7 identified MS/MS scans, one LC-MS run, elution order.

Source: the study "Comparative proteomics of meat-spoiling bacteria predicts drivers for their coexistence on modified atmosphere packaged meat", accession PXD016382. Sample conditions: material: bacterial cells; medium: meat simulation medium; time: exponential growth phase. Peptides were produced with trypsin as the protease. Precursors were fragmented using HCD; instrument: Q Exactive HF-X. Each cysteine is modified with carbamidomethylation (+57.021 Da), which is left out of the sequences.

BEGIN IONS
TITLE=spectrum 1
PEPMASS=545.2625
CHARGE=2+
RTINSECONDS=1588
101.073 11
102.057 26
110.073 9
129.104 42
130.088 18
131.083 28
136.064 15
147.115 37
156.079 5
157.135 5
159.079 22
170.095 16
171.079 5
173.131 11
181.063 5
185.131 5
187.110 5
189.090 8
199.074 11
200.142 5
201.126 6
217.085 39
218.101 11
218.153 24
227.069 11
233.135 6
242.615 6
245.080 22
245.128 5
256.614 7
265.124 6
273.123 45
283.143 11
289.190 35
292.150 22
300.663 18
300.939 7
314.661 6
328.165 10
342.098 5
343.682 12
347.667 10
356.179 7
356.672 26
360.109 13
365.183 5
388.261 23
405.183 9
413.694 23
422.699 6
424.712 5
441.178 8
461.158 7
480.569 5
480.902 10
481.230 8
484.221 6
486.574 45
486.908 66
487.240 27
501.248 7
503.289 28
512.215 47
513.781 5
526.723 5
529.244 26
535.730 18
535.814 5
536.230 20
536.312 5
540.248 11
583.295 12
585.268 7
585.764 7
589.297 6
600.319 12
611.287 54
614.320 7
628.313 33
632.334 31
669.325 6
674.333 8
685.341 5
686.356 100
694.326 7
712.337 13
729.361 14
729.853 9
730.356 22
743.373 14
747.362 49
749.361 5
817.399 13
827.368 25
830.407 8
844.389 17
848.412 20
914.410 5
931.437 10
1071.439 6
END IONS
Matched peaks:
mz,ion
147.115,y1 +K
589.297,y5
686.356,y6 +P
343.682,y6++
817.399,y7 +M
931.437,y8 +N
159.079,b2 +SA
273.123,b3 +N
129.104,y1-H2O
130.088,y1-NH3
669.325,y6-NH3
914.410,y8-NH3
131.083,a2
245.128,a3
Proposed peptide: SANMPNDNVK (0.99)
Modifications: none
Measured neutral mass: 1088.510 Da
Order taken from the database: S1-A2, N6-V9

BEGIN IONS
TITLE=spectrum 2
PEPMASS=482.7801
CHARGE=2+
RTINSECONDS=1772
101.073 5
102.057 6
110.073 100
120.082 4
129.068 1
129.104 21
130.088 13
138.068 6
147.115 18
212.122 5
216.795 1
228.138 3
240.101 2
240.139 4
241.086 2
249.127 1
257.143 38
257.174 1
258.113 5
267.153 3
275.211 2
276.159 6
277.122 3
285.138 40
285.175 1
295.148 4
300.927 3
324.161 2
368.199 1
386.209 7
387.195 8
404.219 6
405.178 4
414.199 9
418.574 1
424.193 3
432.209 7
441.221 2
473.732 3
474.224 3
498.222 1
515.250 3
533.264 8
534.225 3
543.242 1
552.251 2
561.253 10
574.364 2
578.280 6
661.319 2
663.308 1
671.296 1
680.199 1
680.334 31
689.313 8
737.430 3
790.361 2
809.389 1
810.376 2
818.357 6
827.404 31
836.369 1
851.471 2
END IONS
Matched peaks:
mz,ion
147.115,y1 +K
275.211,y2 +K
574.364,y5 +ALD
737.430,y6 +Y
851.471,y7 +N
228.138,b2 +IN
129.104,y1-H2O
130.088,y1-NH3
Proposed peptide: INYALDKK (0.90)
Modifications: none
Measured neutral mass: 963.546 Da
Order taken from the database: A4-D6
Looks chimeric with: HFFEQEK [z=2] - y2 276.159, b2 285.138, y3 404.219, b3 432.209, y4 533.264, b4 561.253, y5 680.334, b5 689.313, b6 818.357, y6 827.404

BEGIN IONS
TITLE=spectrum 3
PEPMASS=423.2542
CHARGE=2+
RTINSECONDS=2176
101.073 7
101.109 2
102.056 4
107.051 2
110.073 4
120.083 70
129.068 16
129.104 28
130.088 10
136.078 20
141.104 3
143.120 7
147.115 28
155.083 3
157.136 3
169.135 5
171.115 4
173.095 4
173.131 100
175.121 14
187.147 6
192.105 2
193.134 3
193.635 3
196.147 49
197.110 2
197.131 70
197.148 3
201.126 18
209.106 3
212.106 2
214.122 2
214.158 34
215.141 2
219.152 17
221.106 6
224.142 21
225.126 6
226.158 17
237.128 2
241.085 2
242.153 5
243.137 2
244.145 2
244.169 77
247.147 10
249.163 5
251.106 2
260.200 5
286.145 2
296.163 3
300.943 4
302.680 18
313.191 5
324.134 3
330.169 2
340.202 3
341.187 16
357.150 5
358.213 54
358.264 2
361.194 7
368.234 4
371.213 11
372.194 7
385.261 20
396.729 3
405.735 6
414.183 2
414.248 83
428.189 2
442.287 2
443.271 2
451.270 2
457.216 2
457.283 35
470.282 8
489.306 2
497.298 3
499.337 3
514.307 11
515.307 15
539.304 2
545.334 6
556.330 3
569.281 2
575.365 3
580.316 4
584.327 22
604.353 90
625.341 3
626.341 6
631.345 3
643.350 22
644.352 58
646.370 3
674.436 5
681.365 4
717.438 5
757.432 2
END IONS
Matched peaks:
mz,ion
147.115,y1 +K
244.169,y2 +P
358.213,y3 +N
457.283,y4 +V
604.353,y5 +F
302.680,y5++
717.438,y6 +I
242.153,b2 +QI
129.104,y1-H2O
130.088,y1-NH3
226.158,y2-H2O
340.202,y3-H2O
341.187,y3-NH3
224.142,b2-H2O
225.126,b2-NH3
371.213,b3-H2O
372.194,b3-NH3
470.282,b4-H2O
584.327,b5-H2O
101.073,a1
214.158,a2
414.248,p-H2O++
212.106,internal NP
214.122,internal VN
219.152,internal FV-CO
247.147,internal FV
361.194,internal FVN
101.109,immonium K
120.083,immonium F
Proposed peptide: QIFVNPK (0.99)
Modifications: none
Measured neutral mass: 844.494 Da
Order taken from the database: none
Looks chimeric with: SLEEPLR [z=2] - y1 175.121, b2 201.126, b3 330.169, y3 385.261, y4 514.307, y5 643.350

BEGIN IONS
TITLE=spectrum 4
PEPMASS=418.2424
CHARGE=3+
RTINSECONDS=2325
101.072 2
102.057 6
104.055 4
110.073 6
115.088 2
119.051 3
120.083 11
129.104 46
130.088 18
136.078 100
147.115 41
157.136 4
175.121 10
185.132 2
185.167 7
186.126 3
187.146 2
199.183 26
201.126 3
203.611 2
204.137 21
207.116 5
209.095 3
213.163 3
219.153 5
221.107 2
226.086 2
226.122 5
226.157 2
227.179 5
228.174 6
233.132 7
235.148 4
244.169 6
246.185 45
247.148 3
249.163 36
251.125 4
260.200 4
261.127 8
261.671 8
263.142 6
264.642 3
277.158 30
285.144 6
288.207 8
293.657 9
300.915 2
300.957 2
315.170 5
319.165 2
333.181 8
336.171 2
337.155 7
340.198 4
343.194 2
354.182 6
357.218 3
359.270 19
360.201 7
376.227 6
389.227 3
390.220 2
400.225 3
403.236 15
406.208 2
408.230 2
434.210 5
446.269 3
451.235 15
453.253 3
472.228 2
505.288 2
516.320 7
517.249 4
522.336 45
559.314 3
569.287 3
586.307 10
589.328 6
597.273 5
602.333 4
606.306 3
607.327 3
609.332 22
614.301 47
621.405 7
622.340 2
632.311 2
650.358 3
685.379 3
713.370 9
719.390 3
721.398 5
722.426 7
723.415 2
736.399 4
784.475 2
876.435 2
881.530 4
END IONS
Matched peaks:
mz,ion
147.115,y1 +K
246.185,y2 +V
359.270,y3 +I
522.336,y4 +Y
261.671,y4++
621.405,y5 +V
784.475,y6 +Y
881.530,y7 +P
632.311,b5
129.104,y1-H2O
130.088,y1-NH3
228.174,y2-H2O
226.086,b2-H2O
354.182,b3-H2O
451.235,b4-H2O
226.122,b4-H2O++
614.301,b5-H2O
713.370,b6-H2O
876.435,b7-H2O
102.057,a1
185.167,internal IV-CO
213.163,internal IV
226.157,internal KP
233.132,internal PY-CO
235.148,internal YV-CO
249.163,internal YI-CO
261.127,internal PY
263.142,internal YV
277.158,internal YI
376.227,internal VYI
136.078,immonium Y
Proposed peptide: ENKPYVYIVK (0.99)
Modifications: none
Measured neutral mass: 1251.705 Da
Order taken from the database: E1-K3

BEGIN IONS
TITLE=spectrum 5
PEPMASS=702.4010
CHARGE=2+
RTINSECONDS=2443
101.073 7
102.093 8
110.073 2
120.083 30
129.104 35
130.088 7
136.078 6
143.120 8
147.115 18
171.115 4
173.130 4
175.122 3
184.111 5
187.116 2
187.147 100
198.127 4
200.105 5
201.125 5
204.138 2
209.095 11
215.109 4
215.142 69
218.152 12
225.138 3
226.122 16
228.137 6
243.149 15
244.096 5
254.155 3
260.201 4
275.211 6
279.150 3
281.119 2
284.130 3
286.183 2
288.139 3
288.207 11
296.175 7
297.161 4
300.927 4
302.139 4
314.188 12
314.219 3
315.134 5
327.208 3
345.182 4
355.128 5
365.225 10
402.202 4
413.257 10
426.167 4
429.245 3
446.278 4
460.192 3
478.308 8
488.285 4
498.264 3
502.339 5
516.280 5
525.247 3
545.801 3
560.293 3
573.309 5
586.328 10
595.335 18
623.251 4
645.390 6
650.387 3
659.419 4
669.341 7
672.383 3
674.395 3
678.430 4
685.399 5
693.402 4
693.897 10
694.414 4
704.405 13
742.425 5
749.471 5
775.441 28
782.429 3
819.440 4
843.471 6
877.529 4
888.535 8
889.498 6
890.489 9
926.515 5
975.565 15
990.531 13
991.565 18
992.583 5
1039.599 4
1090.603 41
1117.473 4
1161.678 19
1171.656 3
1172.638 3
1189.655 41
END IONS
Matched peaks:
mz,ion
147.115,y1 +K
275.211,y2 +K
502.339,y4 +NI
704.405,y6 +SD
775.441,y7 +A
888.535,y8 +L
975.565,y9 +S
488.285,y9++
1090.603,y10 +D
545.801,y10++
1189.655,y11 +V
595.335,y11++
215.142,b2 +TI
429.245,b4 +VD
516.280,b5 +S
129.104,y1-H2O
130.088,y1-NH3
1171.656,y11-H2O
1172.638,y11-NH3
586.328,y11-H2O++
498.264,b5-H2O
187.147,a2
693.402,p-H2O++
693.897,p-NH3++
284.130,internal VDS-H2O
302.139,internal VDS
Proposed peptide: TIVDSLASDNIKK (0.99)
Modifications: none
Measured neutral mass: 1402.787 Da
Order taken from the database: T1-I2, S8-D9, N10-I11
Looks chimeric with: NKAVNQATVLFAK [z=2] - y2 218.152, b2 243.149, b3 314.188, y3 365.225, b4 413.257, y4 478.308, y6 678.430, y7 749.471, y8 877.529, b9 926.515, y9 991.565, b10 1039.599, y11 1161.678

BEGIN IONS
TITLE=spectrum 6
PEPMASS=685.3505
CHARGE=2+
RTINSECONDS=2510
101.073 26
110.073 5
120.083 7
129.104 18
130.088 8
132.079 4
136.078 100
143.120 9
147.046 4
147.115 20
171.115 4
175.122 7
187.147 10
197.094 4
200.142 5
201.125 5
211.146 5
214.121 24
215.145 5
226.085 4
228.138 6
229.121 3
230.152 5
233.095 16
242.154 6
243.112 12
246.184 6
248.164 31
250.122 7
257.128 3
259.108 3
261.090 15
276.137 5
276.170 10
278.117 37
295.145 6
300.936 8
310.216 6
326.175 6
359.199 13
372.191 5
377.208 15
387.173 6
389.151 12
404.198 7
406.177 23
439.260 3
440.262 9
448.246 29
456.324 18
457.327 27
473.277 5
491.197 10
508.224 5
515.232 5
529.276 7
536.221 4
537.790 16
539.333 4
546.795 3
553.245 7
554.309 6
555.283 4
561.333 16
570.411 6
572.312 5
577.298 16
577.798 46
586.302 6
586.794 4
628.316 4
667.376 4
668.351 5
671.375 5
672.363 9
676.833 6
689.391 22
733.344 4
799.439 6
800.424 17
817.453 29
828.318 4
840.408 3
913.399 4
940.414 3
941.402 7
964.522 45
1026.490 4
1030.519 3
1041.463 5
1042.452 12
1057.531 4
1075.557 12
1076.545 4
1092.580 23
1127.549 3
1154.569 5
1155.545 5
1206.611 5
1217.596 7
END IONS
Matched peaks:
mz,ion
147.115,y1 +K
248.164,y2 +T
377.208,y3 +E
448.246,y4 +A
561.333,y5 +L
689.391,y6 +Q
817.453,y7 +Q
964.522,y8 +F
1092.580,y9 +Q
546.795,y9++
278.117,b2 +YN
406.177,b3 +Q
553.245,b4 +F
129.104,y1-H2O
130.088,y1-NH3
230.152,y2-H2O
359.199,y3-H2O
671.375,y6-H2O
672.363,y6-NH3
799.439,y7-H2O
800.424,y7-NH3
1075.557,y9-NH3
537.790,y9-H2O++
261.090,b2-NH3
389.151,b3-NH3
536.221,b4-NH3
250.122,a2
676.833,p-NH3++
242.154,internal QL
243.112,internal NQ
257.128,internal QQ
276.137,internal QF
404.198,internal QFQ
101.073,immonium Q
120.083,immonium F
136.078,immonium Y
Proposed peptide: YNQFQQLAETK (0.99)
Modifications: none
Measured neutral mass: 1368.686 Da
Order taken from the database: Y1-N2

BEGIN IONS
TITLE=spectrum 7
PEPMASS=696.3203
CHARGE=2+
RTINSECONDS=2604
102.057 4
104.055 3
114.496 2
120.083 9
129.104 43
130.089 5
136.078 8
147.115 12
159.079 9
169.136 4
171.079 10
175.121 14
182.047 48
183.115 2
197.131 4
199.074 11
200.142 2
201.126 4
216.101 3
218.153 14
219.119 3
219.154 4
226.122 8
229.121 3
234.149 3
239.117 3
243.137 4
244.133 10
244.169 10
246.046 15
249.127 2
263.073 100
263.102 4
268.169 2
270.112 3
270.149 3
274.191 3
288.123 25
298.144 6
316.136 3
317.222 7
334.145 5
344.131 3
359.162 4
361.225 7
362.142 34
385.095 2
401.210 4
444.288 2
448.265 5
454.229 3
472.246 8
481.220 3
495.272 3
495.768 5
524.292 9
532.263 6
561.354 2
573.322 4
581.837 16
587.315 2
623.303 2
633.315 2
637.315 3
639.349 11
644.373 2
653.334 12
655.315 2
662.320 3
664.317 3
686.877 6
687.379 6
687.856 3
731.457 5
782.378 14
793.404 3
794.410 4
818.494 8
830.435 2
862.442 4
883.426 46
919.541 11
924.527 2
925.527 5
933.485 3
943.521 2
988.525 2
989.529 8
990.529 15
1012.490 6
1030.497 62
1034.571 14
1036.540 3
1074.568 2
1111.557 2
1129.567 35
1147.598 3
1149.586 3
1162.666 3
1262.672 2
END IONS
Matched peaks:
mz,ion
175.121,y1 +R
274.191,y2 +V
361.225,y3 +S
524.292,y4 +Y
653.334,y5 +E
782.378,y6 +E
883.426,y7 +T
1030.497,y8 +F
1129.567,y9 +V
263.073,b2 +DM[Oxidation]
362.142,b3 +V
1012.490,y8-H2O
1111.557,y9-H2O
199.074,b2-CH4SO
298.144,b3-CH4SO
344.131,b3-H2O
334.145,a3
664.317,p-CH4SO++
249.127,internal FT
102.057,immonium E
104.055,immonium M
120.083,immonium F
136.078,immonium Y
Proposed peptide: DM[Oxidation]VFTEEYSVR (0.99)
Modifications: oxidation on M2
Measured neutral mass: 1390.626 Da
Order taken from the database: D1-M2
Looks chimeric with: IDKDTSGLLMVAK [z=2] - y1 147.115, y2 218.153, b2 229.121, y3 317.222, y4 448.265, b4 472.246, y5 561.354, y7 731.457, y8 818.494, b8 830.435, y9 919.541, b9 943.521, y10 1034.571, b10 1074.568, y11 1162.666